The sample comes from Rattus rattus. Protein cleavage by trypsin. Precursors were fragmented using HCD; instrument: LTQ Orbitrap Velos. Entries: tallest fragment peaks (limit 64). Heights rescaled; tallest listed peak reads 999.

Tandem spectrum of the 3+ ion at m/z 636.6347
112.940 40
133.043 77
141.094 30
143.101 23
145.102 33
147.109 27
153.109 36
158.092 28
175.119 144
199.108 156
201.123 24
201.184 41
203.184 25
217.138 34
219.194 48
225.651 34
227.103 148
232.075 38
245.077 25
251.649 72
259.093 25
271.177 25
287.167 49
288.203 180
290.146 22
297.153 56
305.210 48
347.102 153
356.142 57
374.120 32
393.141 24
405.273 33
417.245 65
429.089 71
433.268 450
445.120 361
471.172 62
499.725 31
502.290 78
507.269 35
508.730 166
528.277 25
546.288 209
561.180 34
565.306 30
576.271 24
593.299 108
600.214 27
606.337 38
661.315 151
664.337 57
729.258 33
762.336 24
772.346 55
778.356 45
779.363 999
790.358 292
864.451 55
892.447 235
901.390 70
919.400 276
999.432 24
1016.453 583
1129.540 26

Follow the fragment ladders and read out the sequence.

The precursor is at m/z 636.6347, its charge is 3+, and its neutral mass is 1906.882 Da.

In the y series, reading runs from the C-terminus and begins at water plus a proton (19.018):
y1 175.119: +156.101 = R
y2 288.203: +113.084 = L/I
y3 417.245: +129.042 = E
y4 546.288: +129.043 = E
y5 661.315: +115.027 = D
y6 790.358: +129.043 = E
y7 919.400: +129.042 = E
y8 1016.453: +97.053 = P
y9 1129.540: +113.087 = L/I
From the last y ion to the whole peptide (MH+): 778.35 = a gap, not read here

Start at 1.007 (a proton) and follow the b series from the N-terminus:
b1 433.268: +432.261 = Q with the terminal +304.21
b2 593.299: +160.031 = C(+57.02)
b3 664.337: +71.038 = A
b4 779.363: +115.026 = D
b5 892.447: +113.084 = L/I

Matched peptide: (itraq8)-QC(cam)ADLPEEDEELR. Calculated mass: 1906.889 Da. The mass differences alone cannot distinguish L from I.

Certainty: 99%
Ions assigned: 779.363 = b4, 1016.453 = y8, 433.268 = b1, 790.358 = y6, 919.400 = y7, 892.447 = b5, 546.288 = y4, 288.203 = y2, 508.730 = y8^2, 199.108 = int(PE-CO), 347.102 = int(C(cam)AD), 661.315 = y5, 227.103 = int(PE), 175.119 = y1, 593.299 = b2, 133.043 = immonium C(cam), 901.390 = y7-H2O, 417.245 = y3, 471.172 = int(PEED), 356.142 = int(PEE), 664.337 = b3, 772.346 = y6-H2O, 864.451 = a5, 305.210 = cleaved tag, 232.075 = int(C(cam)A), 729.258 = int(PEEDEE), 405.273 = a1, 374.120 = int(EED), 499.725 = y8-H2O^2, 565.306 = a2, 158.092 = y1-NH3, 600.214 = int(PEEDE), 1129.540 = y9, 528.277 = y4-H2O, 245.077 = int(ED), 271.177 = y2-NH3, 259.093 = int(EE), 576.271 = b2-NH3, 762.336 = b4-NH3, 999.432 = y8-NH3